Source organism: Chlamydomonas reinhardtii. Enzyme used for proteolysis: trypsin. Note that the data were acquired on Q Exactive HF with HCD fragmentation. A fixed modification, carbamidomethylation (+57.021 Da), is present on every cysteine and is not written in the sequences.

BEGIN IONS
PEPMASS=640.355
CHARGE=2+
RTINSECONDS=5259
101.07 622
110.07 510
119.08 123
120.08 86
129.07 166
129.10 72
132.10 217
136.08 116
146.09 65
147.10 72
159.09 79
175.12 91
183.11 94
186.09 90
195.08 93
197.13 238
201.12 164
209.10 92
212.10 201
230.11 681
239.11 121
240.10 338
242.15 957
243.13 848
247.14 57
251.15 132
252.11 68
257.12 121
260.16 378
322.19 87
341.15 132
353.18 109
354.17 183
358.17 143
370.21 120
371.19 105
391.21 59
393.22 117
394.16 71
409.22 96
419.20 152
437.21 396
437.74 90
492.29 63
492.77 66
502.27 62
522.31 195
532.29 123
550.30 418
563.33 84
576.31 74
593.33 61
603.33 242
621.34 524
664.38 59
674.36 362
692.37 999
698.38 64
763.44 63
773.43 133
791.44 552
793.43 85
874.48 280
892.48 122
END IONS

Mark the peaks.
y1 +L: 132.10
y2 +Q: 260.16
b4: 437.21
b5 +L: 550.30
b6 +A: 621.34
b7 +A: 692.37
b8 +V: 791.44
b9 +T: 892.48
y2-H2O: 242.15
y2-NH3: 243.13
y3-H2O: 370.21
y3-NH3: 371.19
b4-H2O: 419.20
b5-H2O: 532.29
b6-H2O: 603.33
b7-H2O: 674.36
b8-H2O: 773.43
b9-H2O: 874.48
b9-H2O²⁺: 437.74
a2: 201.12
a4: 409.22
a7: 664.38
internal AH: 209.10
internal TQ-H2O: 212.10
internal TQ: 230.11
internal HL: 251.15
internal QQ: 257.12
internal AHL: 322.19
internal TQQ: 358.17
internal AHLA: 393.22
imm(Q): 101.07
imm(H): 110.07

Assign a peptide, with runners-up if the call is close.
EVAHLAAVTQQL
Assignment confidence: very high, 99%

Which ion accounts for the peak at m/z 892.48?
The ion b9 gives the peak at m/z 892.48; it corresponds to the first 9 residues (EVAHLAAVT), charge 1+.

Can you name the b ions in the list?
b4, b5, b6, b7, b8 and b9.

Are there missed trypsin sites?
No missed sites.

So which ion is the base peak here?
Assignment for m/z 692.37: b7, i.e. the first 7 residues (EVAHLAA), charge 1+.